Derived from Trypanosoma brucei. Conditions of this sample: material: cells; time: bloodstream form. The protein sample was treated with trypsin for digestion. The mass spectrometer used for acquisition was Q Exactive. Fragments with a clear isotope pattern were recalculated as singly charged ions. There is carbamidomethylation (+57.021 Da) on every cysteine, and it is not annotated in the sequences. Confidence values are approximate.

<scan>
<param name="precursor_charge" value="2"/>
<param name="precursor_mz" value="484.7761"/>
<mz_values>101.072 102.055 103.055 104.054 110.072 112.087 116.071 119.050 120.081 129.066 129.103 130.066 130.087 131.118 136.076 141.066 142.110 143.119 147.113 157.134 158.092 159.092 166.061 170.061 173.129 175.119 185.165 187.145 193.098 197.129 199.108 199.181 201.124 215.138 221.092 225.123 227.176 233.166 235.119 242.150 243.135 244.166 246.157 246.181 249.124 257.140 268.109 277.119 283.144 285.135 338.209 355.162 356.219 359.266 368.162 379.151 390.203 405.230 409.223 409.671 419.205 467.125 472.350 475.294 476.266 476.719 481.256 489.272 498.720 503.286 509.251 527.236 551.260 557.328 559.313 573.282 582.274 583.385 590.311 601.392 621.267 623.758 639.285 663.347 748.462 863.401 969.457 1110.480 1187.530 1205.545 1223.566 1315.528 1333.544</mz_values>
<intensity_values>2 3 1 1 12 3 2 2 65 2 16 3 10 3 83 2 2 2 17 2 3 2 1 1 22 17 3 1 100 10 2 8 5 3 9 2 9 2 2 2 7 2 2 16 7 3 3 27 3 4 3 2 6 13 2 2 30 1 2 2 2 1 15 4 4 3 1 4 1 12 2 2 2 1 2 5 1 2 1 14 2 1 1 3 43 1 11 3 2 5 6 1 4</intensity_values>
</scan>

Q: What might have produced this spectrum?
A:
1. GYFEILVK, 99%

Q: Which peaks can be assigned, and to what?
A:
  193.098 a2
  136.076 imm Y
  120.081 imm F
  748.462 y6
  390.203 internal FEI
  277.119 internal FE
  147.113 y1
  246.181 y2
  129.103 y1-H2O
  472.350 y4
  601.392 y5
  359.266 y3
  503.286 internal FEIL
  130.087 y1-NH3
  221.092 b2
  227.176 internal IL
  199.181 internal IL-CO
  249.124 internal FE-CO
  243.135 internal EI
  356.219 internal EIL
  476.266 parent-NH3^2
  215.138 internal EI-CO
  338.209 internal EIL-H2O
  102.055 imm E
  225.123 internal EI-H2O
  368.162 b3
  583.385 y5-H2O

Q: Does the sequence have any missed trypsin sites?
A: Count: 0.